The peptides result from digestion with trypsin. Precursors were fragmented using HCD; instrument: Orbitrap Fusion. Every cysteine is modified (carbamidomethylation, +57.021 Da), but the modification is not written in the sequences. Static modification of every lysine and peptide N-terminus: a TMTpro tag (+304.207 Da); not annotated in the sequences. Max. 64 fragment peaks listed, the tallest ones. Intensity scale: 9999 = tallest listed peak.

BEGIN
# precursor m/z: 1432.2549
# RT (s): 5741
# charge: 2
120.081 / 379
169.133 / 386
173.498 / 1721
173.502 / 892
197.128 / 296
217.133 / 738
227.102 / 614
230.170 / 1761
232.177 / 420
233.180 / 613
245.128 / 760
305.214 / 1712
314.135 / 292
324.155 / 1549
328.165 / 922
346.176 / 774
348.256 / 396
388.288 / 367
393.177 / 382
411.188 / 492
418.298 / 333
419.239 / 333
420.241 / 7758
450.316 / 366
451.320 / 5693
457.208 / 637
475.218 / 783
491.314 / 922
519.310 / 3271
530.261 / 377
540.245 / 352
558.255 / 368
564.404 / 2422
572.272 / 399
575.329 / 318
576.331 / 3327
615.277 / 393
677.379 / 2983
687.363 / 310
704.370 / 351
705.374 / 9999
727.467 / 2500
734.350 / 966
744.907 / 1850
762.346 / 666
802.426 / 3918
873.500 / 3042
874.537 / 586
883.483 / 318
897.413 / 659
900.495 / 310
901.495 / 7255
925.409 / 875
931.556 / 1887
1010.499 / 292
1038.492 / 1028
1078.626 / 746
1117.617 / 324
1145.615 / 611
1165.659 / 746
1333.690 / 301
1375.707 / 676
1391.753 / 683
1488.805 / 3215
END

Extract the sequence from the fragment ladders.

For the precursor at m/z 1432.2549 in charge state 2+, the neutral mass is 2862.495 Da.

y series, read from the C-terminus, starting from water plus a proton (19.018):
y1 451.320: +432.302 = K(+304.21)
y2 564.404: +113.084 = L/I
y3 727.467: +163.063 = Y
y4 874.537: +147.070 = F
y5 931.556: +57.019 = G
y6 1078.626: +147.070 = F
y7 1165.659: +87.033 = S
y9 1391.753: +226.094 = a gap, perhaps E + P
y10 1488.805: +97.052 = P
Mass difference, last y ion to MH+: 1374.70 = unidentified residues

In the b series, reading runs from the N-terminus and begins at a proton (1.007):
b1 420.241: +419.234 = D with the terminal +304.21
b2 519.310: +99.069 = V
b3 576.331: +57.021 = G
b4 705.374: +129.043 = E
b5 802.426: +97.052 = P
b6 901.495: +99.069 = V
b8 1145.615: +244.120 = a gap, perhaps F + P, or L/I + M
b10 1375.707: +230.092 = a gap, perhaps E + T, or M + V

Putting the steps together: DVGEPV[244.120][230.092]P[226.094]SFGFYLK. This is not a full sequence. I and L are not distinguished.

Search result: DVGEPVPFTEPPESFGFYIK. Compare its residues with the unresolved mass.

244.120 = PF (calculated 244.121)
230.092 = TE (calculated 230.090)
226.094 = PE (calculated 226.095)
Total: 2862.498 Da calculated, 2862.495 Da from the precursor.

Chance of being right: 0.99
Identified fragments:
F immonium: 120.081
int(PV-CO): 169.133
int(PV): 197.128
int(PF-CO): 217.133
int(EP): 227.102
int(PF): 245.128
intact tag: 305.214
int(PES): 314.135
int(EPP): 324.155
int(PFT-H2O): 328.165
int(PFT): 346.176
int(PPES): 411.188
b1: 420.241
y1: 451.320
int(PFTE): 475.218
a2: 491.314
b2: 519.310
int(PPESF): 558.255
y2: 564.404
int(PFTEP): 572.272
b3: 576.331
int(PPESFG): 615.277
a4: 677.379
b4-H2O: 687.363
b4: 705.374
y3: 727.467
y10(2+): 744.907
b5: 802.426
a6: 873.500
y4: 874.537
b6-H2O: 883.483
b6: 901.495
y5: 931.556
y6: 1078.626
a8: 1117.617
b8: 1145.615
y7: 1165.659
b10: 1375.707
y9: 1391.753
y10: 1488.805